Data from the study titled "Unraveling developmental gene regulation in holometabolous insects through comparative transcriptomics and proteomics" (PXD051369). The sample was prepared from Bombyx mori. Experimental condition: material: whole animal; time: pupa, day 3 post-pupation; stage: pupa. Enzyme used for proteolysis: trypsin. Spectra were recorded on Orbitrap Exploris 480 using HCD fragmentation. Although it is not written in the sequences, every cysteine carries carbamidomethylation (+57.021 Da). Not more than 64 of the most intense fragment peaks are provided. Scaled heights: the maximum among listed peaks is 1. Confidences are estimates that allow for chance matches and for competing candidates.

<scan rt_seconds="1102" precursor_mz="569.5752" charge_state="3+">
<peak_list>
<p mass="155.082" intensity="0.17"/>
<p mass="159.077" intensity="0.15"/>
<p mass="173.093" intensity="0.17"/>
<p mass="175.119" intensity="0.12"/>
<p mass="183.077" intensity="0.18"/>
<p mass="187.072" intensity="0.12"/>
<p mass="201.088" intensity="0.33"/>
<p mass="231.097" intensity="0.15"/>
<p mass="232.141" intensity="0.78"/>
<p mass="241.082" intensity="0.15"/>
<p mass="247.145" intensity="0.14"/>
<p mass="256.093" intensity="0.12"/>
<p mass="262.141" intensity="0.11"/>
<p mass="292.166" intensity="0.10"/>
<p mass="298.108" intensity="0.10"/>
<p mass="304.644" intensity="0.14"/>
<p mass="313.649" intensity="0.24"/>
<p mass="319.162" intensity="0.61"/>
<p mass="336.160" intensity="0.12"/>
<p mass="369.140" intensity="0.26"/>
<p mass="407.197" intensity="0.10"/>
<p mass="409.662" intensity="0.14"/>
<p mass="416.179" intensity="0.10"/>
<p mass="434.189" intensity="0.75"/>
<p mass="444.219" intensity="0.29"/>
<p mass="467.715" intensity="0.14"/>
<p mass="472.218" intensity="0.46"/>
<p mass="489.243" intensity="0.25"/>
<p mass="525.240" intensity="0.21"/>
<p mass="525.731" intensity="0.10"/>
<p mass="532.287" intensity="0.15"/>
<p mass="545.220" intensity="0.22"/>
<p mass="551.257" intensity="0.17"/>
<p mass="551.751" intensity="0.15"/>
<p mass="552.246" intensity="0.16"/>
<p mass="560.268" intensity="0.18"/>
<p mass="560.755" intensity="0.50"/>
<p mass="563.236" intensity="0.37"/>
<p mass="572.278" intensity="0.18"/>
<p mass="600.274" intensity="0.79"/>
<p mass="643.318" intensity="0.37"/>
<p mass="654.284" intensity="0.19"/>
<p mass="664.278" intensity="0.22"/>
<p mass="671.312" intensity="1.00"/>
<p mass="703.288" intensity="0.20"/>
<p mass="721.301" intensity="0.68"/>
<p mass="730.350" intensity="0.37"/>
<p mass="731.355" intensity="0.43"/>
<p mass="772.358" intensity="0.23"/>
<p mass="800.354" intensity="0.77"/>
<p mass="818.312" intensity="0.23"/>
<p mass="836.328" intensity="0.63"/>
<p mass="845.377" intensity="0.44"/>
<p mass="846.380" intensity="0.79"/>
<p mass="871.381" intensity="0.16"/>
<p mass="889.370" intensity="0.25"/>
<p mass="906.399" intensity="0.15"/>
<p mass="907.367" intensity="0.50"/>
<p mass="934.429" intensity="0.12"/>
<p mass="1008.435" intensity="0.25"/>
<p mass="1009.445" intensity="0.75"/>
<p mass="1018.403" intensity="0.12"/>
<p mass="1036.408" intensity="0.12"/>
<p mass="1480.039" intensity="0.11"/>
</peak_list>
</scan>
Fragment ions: 262.141 is y2 +DK; 319.162 is y3 +G; 434.189 is y4 +D; 563.236 is y5 +E; 664.278 is y6 +T; 721.301 is y7 +G; 836.328 is y8 +D; 907.367 is y9 +A; 1036.408 is y10 +E; 472.218 is b4; 600.274 is b5 +Q; 671.312 is b6 +A; 336.160 is b6++; 800.354 is b7 +E; 416.179 is y4-H2O; 545.220 is y5-H2O; 703.288 is y7-H2O; 818.312 is y8-H2O; 409.662 is y8-H2O++; 1018.403 is y10-H2O; 654.284 is b6-NH3; 643.318 is a6; 772.358 is a7; 159.077 is GT internal; 173.093 is AE-CO internal; 183.077 is AE-H2O internal; 187.072 is AD internal; 201.088 is AE internal; 231.097 is TE internal
Peptide call: GREEQAEADGTEDGDK, confident, 99%
Modified residues: none; Calculated mass: 1705.7027 Da; Matched intensity: 53%; Cleavages seen: 11 of 15; Precursor neutral mass: 1705.704 Da; Residues whose order the peaks leave open: G1-E4, D15-K16
Another precursor seems to contribute: KYDGTQPDGR/2 at m/z 568.77, with 175.119 is y1; 232.141 is y2; 292.166 is b2; 444.219 is y4; 572.278 is y5; 730.350 is y7; 845.377 is y8; 1008.435 is y9